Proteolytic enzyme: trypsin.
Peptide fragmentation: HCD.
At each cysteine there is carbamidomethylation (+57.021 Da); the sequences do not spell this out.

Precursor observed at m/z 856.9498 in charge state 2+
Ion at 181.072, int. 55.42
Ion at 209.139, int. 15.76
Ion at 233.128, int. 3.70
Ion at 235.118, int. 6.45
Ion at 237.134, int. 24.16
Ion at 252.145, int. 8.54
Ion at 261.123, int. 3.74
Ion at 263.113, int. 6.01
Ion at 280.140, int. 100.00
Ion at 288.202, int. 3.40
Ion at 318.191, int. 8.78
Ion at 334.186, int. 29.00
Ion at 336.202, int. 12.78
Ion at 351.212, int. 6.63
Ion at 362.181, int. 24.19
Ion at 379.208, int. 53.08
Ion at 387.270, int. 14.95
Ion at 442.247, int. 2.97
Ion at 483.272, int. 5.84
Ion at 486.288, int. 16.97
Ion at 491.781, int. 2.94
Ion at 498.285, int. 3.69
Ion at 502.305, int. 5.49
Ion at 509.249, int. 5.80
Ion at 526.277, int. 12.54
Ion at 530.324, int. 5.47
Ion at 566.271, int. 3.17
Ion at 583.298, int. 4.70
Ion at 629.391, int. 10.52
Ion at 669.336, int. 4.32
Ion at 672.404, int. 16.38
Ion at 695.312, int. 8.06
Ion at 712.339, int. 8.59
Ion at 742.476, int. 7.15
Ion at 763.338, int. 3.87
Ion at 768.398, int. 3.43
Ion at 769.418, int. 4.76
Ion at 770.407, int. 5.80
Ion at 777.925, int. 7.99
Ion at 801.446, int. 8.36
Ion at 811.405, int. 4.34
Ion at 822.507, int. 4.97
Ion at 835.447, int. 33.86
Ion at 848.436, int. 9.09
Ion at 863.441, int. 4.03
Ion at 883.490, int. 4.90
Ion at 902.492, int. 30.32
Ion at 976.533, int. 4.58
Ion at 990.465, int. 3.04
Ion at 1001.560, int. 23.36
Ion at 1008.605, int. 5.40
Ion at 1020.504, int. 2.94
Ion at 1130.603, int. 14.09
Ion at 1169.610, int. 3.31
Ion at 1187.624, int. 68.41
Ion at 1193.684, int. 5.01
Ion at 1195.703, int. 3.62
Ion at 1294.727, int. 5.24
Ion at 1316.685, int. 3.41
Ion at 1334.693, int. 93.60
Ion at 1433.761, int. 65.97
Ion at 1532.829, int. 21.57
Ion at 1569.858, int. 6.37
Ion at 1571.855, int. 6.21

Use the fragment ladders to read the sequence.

The precursor appears at m/z 856.9498 with charge 2+; its neutral mass is 1711.885 Da.

Here is the y series, read from the C-terminus and starting from water plus a proton (19.018):
y2 288.202: +269.184 = a gap, perhaps L/I + R
y3 387.270: +99.068 = V
y? 672.404: +285.134 = a gap, perhaps E + R, or V + W
y? 801.446: +129.042 = E
y? 902.492: +101.046 = T
y? 1001.560: +99.068 = V
y? 1130.603: +129.043 = E
y? 1187.624: +57.021 = G
y? 1334.693: +147.069 = F
y? 1433.761: +99.068 = V
y? 1532.829: +99.068 = V
Last y -> MH+ (whole peptide): 180.06 = H with the terminal +43.01

b ladder (N-terminus first), start = proton (1.007):
b1 181.072: +180.065 = H with the terminal +43.01
b2 280.140: +99.068 = V
b3 379.208: +99.068 = V
b4 526.277: +147.069 = F
b5 583.298: +57.021 = G
b6 712.339: +129.041 = E
b7 811.405: +99.066 = V

So far the sequence reads (carb)-HVVFGEVTE<285.134>V<269.184>, with masses in place of the unread parts.

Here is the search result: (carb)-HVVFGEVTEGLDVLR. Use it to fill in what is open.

285.134 = GLD (calculated 285.132)
269.184 = LR (calculated 269.185)
The peptide's calculated mass is 1711.889 Da.

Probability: 0.99
Labelled peaks: 288.202 -> y2 | 387.270 -> y3 | 672.404 -> y6 | 801.446 -> y7 | 902.492 -> y8 | 1001.560 -> y9 | 1130.603 -> y10 | 1187.624 -> y11 | 1334.693 -> y12 | 1433.761 -> y13 | 1532.829 -> y14 | 181.072 -> b1 | 280.140 -> b2 | 379.208 -> b3 | 526.277 -> b4 | 583.298 -> b5 | 712.339 -> b6 | 811.405 -> b7 | 1169.610 -> y11-H2O | 1316.685 -> y12-H2O | 252.145 -> a2 | 351.212 -> a3 | 848.436 -> precursor-NH3++